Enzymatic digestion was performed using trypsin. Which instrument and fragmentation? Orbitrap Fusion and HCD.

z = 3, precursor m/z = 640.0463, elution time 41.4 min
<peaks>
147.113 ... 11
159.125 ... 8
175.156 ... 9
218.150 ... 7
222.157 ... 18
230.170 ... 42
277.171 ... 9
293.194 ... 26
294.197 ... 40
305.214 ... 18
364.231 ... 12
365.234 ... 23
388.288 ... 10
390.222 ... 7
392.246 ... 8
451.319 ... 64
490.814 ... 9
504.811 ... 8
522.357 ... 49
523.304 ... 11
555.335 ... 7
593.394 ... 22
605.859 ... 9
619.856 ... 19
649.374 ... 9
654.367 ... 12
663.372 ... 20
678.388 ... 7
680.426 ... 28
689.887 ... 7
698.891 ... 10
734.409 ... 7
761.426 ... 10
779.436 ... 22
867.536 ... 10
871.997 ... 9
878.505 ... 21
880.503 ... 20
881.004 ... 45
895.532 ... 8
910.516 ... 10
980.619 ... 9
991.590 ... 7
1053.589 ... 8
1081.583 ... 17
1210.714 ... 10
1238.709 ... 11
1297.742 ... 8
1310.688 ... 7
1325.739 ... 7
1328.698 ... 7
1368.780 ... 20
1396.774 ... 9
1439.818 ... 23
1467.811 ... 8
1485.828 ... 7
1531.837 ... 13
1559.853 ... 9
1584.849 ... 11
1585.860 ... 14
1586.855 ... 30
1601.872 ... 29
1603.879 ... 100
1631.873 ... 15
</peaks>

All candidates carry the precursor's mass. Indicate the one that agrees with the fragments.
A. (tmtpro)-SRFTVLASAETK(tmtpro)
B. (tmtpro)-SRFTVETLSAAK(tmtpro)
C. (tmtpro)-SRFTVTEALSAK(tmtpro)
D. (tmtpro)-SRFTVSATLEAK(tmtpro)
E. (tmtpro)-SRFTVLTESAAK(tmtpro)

Choice E, (tmtpro)-SRFTVLTESAAK(tmtpro). b and y ions with a match: 7 for A, 14 for B, 8 for C, 9 for D and 17 for E.

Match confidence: 99%
Peak labels:
305.214  intact tag
390.222  b4-NH3 2+
392.246  b1
451.319  y1
504.811  b6 2+
522.357  y2
555.335  b7 2+
593.394  y3
619.856  b8 2+
654.367  b9-H2O 2+
663.372  b9 2+
678.388  b3-NH3
680.426  y4
689.887  b10-H2O 2+
698.891  b10 2+
734.409  b11 2+
779.436  b4-NH3
867.536  a5
878.505  b5-NH3
895.532  b5
910.516  y6
991.590  b6-NH3
1210.714  a8
1238.709  b8
1297.742  a9
1325.739  b9
1368.780  a10
1396.774  b10
1439.818  a11
1467.811  b11